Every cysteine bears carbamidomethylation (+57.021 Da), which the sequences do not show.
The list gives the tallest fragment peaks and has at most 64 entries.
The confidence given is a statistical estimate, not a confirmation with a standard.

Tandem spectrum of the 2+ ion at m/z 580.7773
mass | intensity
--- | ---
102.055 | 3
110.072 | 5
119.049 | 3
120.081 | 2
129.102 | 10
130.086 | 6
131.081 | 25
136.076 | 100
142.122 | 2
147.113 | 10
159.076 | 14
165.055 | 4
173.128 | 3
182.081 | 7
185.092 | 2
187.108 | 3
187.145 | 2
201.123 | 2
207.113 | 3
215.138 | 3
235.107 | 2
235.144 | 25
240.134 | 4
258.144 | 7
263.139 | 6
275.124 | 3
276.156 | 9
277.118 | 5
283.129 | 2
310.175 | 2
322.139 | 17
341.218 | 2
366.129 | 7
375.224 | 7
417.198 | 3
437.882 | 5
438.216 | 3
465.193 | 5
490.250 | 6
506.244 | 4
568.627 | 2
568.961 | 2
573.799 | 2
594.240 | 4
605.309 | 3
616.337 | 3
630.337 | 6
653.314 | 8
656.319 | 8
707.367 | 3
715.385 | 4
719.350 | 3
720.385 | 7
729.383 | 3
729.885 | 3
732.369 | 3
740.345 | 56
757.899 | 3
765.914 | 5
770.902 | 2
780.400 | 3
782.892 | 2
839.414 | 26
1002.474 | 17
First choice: SAYVSYDVQ(+0.98)K
How sure: very high, 99%
Lower-ranked matches: none
Modifications: deamidation on Q9
Elemental formula: C52H77N11O19
Precursor mass error: +0.3 ppm
Bond coverage: 8 of 9
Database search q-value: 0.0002
From protein: Transmembrane protein 106B (TMEM106B, Q9NUM4)
Protein's organism: Homo sapiens
Interpreted peaks:
- imm. Y, 136.076
- y6+, 740.345
- y7+, 839.414
- a2+, 131.081
- internal-YV-CO, 235.144
- b3+, 322.139
- y8+, 1002.474
- b2+, 159.076
- y1-H2O+, 129.102
- y1+, 147.113
- y2+, 276.156
- y5+, 653.314
- y2-H2O+, 258.144
- internal-SYD, 366.129
- y3+, 375.224
- y1-NH3+, 130.086
- internal-YV, 263.139
- y4+, 490.250
- internal-AY-CO, 207.113
- internal-VS, 187.108
- internal-AY, 235.107

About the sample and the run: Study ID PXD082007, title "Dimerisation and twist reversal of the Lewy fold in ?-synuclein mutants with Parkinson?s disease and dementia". This sample is of Homo sapiens origin. Recorded for this sample: material: brain; extract: sarkosyl-insoluble fraction; method: label-free LC-MS/MS, Q Exactive Plus. Peptides were generated by digestion with trypsin. Frag. method: HCD.